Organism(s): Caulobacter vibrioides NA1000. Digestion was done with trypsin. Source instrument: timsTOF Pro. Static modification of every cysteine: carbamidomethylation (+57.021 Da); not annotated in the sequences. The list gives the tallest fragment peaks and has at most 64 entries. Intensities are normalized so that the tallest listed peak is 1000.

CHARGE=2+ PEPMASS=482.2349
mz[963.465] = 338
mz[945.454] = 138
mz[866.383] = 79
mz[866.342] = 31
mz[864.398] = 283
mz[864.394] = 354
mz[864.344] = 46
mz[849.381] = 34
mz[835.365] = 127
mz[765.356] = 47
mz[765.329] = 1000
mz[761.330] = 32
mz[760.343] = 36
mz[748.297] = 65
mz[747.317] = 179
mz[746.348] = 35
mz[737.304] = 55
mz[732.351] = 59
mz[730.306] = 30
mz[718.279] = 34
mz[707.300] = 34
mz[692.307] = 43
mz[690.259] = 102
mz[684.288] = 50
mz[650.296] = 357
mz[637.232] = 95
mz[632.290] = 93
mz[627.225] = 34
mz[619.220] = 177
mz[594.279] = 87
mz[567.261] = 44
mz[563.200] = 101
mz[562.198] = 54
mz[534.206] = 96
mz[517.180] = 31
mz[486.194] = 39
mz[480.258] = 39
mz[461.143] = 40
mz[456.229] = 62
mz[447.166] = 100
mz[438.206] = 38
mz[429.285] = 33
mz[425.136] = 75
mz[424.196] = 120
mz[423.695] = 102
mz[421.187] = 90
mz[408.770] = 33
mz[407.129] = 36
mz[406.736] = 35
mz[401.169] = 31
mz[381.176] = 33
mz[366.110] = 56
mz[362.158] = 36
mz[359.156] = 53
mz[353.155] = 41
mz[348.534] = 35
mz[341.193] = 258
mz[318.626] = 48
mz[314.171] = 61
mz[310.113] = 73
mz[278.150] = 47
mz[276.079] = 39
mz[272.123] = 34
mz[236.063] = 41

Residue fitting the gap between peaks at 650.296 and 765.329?
The observed gap, 115.033, agrees with the residue mass of aspartate (D), 115.027.

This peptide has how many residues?
The peptide has 9 residues.

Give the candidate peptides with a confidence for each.
VVDGHDHGK - 99%

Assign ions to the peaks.
ion	m/z
internal VDG	272.12
internal DGH	310.11
b3	314.17
y3	341.19
y8-18^2	423.70
y4-18	438.21
y6-18	632.29
y6	650.30
y7-18	747.32
y7-17	748.30
b7	760.34
y7	765.33
y8	864.40
precursor	963.47

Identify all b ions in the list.
b3 and b7.

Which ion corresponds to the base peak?
m/z 765.329 is identified as y7, representing the last 7 residues (DGHDHGK), charge 1+.

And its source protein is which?
Transketolase (CCNA_03735, A0A0H3CFS6), residues 213 to 221.

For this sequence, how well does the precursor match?
theoretical_mz=482.2358; error=-1.8 ppm.